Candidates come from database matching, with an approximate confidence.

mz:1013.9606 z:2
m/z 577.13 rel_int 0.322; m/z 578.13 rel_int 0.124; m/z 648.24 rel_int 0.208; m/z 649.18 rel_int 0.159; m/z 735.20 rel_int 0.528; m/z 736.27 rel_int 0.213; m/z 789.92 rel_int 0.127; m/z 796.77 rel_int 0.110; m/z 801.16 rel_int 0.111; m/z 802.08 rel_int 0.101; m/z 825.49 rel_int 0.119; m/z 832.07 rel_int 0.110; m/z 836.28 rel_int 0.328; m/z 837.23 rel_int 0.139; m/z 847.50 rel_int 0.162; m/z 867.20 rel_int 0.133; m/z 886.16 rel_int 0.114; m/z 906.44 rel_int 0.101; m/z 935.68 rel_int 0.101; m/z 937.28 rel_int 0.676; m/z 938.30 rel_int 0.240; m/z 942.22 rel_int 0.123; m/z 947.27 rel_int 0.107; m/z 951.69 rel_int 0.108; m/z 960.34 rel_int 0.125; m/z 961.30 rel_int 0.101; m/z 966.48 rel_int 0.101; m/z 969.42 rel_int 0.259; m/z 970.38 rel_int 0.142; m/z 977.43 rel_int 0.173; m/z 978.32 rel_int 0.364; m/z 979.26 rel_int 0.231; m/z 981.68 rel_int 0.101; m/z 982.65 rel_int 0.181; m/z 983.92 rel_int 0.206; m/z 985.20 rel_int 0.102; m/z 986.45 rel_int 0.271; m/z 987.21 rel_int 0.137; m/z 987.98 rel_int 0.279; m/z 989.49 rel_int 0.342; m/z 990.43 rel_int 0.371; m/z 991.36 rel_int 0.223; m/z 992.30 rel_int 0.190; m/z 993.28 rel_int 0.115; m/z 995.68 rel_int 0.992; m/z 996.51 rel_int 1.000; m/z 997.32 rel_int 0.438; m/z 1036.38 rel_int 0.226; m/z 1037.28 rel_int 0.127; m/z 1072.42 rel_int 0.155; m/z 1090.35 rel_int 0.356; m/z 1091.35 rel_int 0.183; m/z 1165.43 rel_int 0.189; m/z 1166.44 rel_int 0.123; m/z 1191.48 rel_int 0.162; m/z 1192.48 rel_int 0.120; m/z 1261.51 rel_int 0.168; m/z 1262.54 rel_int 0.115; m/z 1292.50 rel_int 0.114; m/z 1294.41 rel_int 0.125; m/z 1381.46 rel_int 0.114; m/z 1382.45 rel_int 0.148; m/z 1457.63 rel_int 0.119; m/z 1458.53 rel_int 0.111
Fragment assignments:
y4: 577.13
y5 +A: 648.24
y6 +S: 735.20
y7 +T: 836.28
y8 +T: 937.28
y9 +V: 1036.38
y10 +E: 1165.43
y11 +E: 1294.41
y12 +S: 1381.46
y17++: 978.32
b10: 1090.35
b11 +T: 1191.48
b12 +T: 1292.50
b10-H2O: 1072.42
y4 13C: 578.13
y6 13C: 736.27
y7 13C: 837.23
y8 13C: 938.30
y9 13C: 1037.28
b10 13C: 1091.35
y10 13C: 1166.44
b11 13C: 1192.48
Shortlist:
* AADLFQSEEVTTSANQC[+57.0215]R, 0.99
Modified residues: carbamidomethylation on C17
Monoisotopic mass: 2025.9062 Da
Precursor mass error: +0.2 ppm
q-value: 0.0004
Precursor neutral mass: 2025.907 Da

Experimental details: The digest was prepared with trypsin. Fragmented using CID. Fragments were measured at unit resolution, so match them within 0.5 m/z.